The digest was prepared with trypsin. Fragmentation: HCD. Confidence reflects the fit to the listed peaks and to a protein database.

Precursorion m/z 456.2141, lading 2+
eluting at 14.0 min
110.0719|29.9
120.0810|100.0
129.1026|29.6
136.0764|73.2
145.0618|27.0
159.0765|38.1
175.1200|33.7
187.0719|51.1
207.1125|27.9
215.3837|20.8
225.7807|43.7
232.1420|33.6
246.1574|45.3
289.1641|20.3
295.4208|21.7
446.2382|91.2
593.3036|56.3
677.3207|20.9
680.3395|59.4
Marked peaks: imm F at 120.0810, b2 at 145.0618, y1 at 175.1200, y2 at 246.1574, y4 at 446.2382, y5 at 593.3036, y6 at 680.3395
Possible sequences:
1. GSSSFAEAR: 99%
PTMs: none
Formula: C37H58N12O15
Monoisotopic mass: 910.4145 Da
Observed mass: 910.414 Da